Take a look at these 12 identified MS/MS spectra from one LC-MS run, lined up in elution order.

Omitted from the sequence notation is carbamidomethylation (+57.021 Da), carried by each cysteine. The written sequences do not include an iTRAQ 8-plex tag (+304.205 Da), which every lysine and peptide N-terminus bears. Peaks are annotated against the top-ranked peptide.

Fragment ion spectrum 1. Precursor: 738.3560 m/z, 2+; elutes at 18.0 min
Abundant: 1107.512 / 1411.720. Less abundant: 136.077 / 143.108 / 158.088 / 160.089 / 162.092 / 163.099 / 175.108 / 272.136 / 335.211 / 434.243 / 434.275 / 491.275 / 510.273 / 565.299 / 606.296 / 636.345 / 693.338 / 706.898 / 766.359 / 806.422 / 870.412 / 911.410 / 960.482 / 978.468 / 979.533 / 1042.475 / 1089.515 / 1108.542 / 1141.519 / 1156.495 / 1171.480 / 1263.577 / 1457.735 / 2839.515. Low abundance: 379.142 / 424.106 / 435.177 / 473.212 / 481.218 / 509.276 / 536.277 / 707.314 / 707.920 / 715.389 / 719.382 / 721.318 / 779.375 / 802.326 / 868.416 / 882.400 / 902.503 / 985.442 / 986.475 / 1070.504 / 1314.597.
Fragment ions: y4 565.299; y5 636.345; y7 870.412; y8 985.442; y9 1042.475; b2 491.275; b3 606.296; b4 693.338; b6 911.410; y2-NH3 272.136; y6-CH4SO 719.382; y6-NH3 766.359; y9-CH4SO 978.468; imm(Y) 136.077
Peptide matches:
1) EGDSM[+15.9949]ALYNR [0.99]

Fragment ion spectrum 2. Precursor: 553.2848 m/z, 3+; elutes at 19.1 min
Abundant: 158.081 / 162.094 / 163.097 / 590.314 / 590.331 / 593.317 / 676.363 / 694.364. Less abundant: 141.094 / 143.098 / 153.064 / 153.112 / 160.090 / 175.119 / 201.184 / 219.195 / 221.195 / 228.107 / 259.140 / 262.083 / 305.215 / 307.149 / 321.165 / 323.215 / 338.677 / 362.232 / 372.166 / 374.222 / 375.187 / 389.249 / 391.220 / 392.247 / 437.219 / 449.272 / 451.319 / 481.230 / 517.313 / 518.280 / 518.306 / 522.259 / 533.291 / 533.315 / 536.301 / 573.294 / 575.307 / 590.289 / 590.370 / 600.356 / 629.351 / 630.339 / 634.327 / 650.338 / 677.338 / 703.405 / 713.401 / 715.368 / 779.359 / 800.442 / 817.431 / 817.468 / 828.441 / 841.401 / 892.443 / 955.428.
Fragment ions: y1 175.119; y3 389.249; y6 590.331; y7 703.405; y8 817.468; b1 392.247; b2 449.272; b3 536.301; b4 593.317; b5 694.364; b6 841.401; b7 955.428; y2-NH3 259.140; y6-NH3 573.294; y8-NH3 800.442; b3-H2O 518.280; b4-H2O 575.307; b5-H2O 676.363; int(M[+15.9949]N) 262.083
Peptide matches:
1) SGSGTM[+15.9949]NLGGSLTR [0.99]

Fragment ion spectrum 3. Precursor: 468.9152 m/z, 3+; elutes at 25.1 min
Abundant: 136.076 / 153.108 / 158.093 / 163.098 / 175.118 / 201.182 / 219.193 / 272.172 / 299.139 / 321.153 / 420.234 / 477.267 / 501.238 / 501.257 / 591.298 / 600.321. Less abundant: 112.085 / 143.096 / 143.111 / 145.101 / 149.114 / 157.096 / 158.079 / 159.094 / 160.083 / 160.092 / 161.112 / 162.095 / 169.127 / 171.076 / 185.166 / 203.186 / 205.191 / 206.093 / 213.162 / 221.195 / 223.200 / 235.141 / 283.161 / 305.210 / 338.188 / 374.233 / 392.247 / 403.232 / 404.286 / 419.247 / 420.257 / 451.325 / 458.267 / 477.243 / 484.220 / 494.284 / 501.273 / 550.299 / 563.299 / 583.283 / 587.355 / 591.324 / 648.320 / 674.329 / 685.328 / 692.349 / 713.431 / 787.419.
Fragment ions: y1 175.118; y2 338.188; y3 501.238; y4 600.321; b1 420.234; b2 477.267; b3 591.298; b4 692.349; y1-NH3 158.093; y2-NH3 321.153; y3-NH3 484.220; y4-NH3 583.283; b4-H2O 674.329; b5-H2O 787.419; a1 392.247; a3 563.299; imm(R-NH3) 112.085; imm(Y) 136.076; cleaved tag 305.210
Peptide matches:
1) DGNTLVYYR [0.99]

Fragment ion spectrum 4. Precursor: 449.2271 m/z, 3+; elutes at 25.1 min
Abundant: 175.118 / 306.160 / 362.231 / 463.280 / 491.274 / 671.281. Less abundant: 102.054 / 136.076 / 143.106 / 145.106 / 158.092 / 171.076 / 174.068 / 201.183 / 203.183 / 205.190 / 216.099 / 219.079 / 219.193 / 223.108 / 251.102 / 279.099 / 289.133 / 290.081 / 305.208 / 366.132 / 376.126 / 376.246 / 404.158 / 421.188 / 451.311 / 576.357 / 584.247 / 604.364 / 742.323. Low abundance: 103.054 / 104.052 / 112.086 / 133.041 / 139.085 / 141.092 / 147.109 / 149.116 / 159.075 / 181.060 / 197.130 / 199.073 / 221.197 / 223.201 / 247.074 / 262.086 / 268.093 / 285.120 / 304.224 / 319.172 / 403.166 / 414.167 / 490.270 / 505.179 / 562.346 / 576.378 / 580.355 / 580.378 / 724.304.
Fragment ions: y1 175.118; y2 306.160; y3 421.188; y4 584.247; y5 671.281; y6 742.323; b1 362.231; b2 491.274; b3 604.364; y1-NH3 158.092; y2-NH3 289.133; y3-NH3 404.158; y6-H2O 724.304; a2 463.280; a3 576.357; int(AS) 159.075; int(DM-CO) 219.079; int(SY-CO) 223.108; int(DM) 247.074; int(SY) 251.102; int(YD) 279.099; int(SYD) 366.132; imm(E) 102.054; imm(M) 104.052; imm(R-NH3) 112.086; imm(Y) 136.076
Peptide matches:
1) GELASYDMR [0.99]

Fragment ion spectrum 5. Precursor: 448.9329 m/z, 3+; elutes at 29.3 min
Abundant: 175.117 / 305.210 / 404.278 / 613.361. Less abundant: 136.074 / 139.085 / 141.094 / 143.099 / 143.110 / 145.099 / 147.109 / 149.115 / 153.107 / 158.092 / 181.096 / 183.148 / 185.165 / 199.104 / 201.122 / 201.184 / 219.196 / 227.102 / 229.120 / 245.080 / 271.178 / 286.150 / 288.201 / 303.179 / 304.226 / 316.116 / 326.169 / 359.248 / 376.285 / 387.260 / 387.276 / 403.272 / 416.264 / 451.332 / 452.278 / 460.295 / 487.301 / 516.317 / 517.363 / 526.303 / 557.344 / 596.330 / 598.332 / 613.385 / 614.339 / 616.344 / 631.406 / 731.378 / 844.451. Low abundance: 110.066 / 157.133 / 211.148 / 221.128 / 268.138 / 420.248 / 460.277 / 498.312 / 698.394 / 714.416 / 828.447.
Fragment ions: y1 175.117; y2 303.179; y3 416.264; y4 487.301; y5 616.344; y6 731.378; y7 844.451; b1 404.278; y1-NH3 158.092; y2-NH3 286.150; y5-H2O 598.332; a1 376.285; int(DEA) 316.116
Peptide matches:
1) VPLDEALQR [0.99]

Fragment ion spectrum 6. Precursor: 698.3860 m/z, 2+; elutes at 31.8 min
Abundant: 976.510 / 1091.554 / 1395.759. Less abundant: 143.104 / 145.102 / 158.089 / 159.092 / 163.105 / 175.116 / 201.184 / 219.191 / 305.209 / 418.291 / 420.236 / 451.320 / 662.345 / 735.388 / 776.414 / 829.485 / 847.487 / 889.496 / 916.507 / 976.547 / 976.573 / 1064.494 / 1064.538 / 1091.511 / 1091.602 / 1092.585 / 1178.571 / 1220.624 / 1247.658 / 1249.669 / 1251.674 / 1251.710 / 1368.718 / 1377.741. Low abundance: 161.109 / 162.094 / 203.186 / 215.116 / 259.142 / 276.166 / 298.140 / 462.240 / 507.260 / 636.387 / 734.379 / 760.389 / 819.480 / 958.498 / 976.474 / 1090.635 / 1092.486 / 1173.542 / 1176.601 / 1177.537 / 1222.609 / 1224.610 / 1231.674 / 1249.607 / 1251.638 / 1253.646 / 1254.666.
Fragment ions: y1 175.116; y2 276.166; y3 462.240; y6 776.414; y7 889.496; y8 976.510; b1 420.236; b2 507.260; b5 847.487; y1-NH3 158.089; y2-NH3 259.142; y8-H2O 958.498; b5-H2O 829.485; b6-H2O 916.507; a5 819.480; imm(W) 159.092; cleaved tag 305.209
Peptide matches:
1) DSLNISWTR [0.90]

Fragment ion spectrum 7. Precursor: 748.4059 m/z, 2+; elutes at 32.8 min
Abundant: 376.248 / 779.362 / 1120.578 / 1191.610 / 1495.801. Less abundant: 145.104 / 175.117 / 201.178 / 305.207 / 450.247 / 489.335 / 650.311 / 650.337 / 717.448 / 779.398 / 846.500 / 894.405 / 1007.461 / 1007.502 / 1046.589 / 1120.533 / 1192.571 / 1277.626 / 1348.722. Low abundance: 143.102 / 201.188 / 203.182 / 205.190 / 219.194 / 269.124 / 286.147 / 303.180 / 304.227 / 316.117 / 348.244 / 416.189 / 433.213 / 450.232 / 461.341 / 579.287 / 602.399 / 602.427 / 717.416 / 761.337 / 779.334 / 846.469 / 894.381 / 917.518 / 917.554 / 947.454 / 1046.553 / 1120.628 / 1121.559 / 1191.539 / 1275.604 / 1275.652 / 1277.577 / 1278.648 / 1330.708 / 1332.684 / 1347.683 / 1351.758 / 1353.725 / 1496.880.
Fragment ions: y1 175.117; y2 303.180; y3 450.247; y4 579.287; y5 650.337; y6 779.362; y7 894.405; y8 1007.461; y9 1120.578; b1 376.248; b2 489.335; b3 602.427; b4 717.448; b5 846.500; b6 917.518; b7 1046.553; y2-NH3 286.147; y3-NH3 433.213; a2 461.341; precursor 1495.801; int(DEA) 316.117
Peptide matches:
1) AILDEAEFQR [0.99]

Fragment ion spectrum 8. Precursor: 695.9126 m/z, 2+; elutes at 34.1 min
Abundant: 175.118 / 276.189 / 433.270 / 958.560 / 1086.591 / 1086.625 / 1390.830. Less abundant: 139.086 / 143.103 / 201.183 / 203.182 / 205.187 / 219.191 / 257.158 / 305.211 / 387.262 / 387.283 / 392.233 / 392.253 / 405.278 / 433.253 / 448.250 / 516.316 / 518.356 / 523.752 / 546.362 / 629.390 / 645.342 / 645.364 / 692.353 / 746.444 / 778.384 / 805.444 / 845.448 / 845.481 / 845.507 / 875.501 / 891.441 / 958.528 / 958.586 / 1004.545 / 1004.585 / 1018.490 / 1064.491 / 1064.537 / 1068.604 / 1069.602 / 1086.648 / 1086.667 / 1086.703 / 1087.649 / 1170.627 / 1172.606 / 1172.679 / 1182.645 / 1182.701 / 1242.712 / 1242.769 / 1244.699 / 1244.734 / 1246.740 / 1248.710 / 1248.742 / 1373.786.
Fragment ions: y1 175.118; y4 516.316; y5 645.364; y7 845.481; y8 958.560; b1 433.270; b2 546.362; b5 875.501; b6 1004.545; y2-NH3 257.158; b3-H2O 629.390; a1 405.278; a2 518.356; precursor 1390.830
Peptide matches:
1) QITVEELVR [0.99]

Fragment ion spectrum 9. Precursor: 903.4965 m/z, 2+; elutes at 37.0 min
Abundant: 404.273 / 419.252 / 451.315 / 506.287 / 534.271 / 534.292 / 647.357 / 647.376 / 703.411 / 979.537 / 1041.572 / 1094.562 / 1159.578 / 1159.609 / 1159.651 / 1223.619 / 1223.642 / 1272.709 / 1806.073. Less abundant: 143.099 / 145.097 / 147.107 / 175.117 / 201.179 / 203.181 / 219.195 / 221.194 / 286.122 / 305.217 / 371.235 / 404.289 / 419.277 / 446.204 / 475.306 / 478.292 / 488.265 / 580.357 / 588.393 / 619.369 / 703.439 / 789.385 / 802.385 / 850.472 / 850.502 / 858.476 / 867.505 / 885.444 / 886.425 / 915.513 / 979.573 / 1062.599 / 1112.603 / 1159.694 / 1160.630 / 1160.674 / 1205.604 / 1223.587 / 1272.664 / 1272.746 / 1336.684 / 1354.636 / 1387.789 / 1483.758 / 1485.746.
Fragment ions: y1 175.117; y3 371.235; y7 858.476; y8 915.513; y10 1159.609; y11 1272.709; b1 419.252; b2 534.292; b3 647.357; b9 1336.684; a2 506.287; a3 619.369
Peptide matches:
1) NDLPFGPYQVPVR [0.99]

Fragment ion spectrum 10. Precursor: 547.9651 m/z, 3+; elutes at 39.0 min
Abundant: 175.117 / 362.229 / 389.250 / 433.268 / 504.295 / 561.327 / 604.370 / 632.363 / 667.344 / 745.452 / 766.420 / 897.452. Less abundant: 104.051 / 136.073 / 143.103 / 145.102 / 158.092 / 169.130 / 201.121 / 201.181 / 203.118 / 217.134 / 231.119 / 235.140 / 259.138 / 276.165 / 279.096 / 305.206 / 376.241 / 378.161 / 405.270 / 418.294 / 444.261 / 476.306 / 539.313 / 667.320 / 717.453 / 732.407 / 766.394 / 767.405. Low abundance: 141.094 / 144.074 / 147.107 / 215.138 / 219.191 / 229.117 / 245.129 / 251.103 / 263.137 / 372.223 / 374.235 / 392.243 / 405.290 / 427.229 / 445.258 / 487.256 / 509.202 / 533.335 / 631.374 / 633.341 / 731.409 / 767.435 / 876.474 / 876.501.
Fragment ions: y1 175.117; y2 276.165; y3 389.250; y5 667.344; y6 766.420; y7 897.452; b1 362.229; b2 433.268; b4 561.327; b5 632.363; b6 745.452; b7 876.501; y1-NH3 158.092; y2-NH3 259.138; y3-NH3 372.223; y4-NH3 487.256; a2 405.270; a3 476.306; a4 533.335; a5 604.370; a6 717.453; int(DI-CO) 201.121; int(IT) 215.138; int(LM-CO) 217.134; int(DI) 229.117; int(LM) 245.129; int(YD-CO) 251.103; int(VY) 263.137; int(YD) 279.096; int(MVYD) 509.202; imm(M) 104.051; imm(Y) 136.073
Peptide matches:
1) GAAGALMVYDITR [0.99]

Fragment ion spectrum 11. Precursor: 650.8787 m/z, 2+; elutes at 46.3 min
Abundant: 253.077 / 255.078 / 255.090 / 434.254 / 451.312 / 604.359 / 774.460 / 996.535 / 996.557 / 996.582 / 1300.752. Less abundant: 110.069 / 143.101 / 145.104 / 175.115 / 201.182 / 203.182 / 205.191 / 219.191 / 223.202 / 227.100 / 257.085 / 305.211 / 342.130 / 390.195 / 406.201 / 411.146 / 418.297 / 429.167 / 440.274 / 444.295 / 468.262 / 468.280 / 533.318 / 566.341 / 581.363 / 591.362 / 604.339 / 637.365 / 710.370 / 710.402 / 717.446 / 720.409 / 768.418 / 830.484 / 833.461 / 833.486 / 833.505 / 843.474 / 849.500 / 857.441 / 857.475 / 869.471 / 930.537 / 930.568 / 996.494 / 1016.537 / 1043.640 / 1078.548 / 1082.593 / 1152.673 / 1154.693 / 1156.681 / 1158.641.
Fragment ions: y4 444.295; y5 591.362; y6 720.409; y7 833.486; b1 468.280; b2 581.363; b3 710.402; b4 857.475
Peptide matches:
1) YLEFLVGR [0.90]

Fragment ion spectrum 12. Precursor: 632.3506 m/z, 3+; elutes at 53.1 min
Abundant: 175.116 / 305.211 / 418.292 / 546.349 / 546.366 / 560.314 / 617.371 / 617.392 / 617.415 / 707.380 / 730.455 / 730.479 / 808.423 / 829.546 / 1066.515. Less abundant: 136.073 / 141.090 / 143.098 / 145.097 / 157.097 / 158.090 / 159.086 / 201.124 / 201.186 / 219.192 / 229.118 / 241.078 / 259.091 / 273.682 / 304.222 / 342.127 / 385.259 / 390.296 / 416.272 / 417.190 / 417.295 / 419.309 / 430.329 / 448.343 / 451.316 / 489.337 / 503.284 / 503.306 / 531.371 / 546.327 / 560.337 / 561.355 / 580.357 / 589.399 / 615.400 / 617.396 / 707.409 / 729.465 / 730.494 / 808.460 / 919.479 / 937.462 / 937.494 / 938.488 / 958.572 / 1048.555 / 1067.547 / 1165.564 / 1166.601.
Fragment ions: y1 175.116; y4 503.284; y5 560.314; y6 707.380; y7 808.423; y8 937.462; y9 1066.515; y10 1165.564; b1 418.292; b2 546.349; b3 617.392; b4 730.479; b5 829.546; b6 958.572; y1-NH3 158.090; y8-H2O 919.479; a1 390.296; a3 589.399; int(VE) 229.118; int(EE-H2O) 241.078; int(EE) 259.091; cleaved tag 305.211
Peptide matches:
1) LQALVEETFGSQLR [0.99]

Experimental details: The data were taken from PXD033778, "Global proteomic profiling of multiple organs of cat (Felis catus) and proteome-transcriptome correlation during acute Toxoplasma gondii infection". This sample is of Felis catus origin. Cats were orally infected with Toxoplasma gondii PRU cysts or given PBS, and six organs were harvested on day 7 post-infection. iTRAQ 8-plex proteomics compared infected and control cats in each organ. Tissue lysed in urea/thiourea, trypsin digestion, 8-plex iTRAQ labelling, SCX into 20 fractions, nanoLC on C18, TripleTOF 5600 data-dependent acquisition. Sample conditions: time: 7 days post-infection. Cleavage enzyme: trypsin. Instrument: TripleTOF 5600.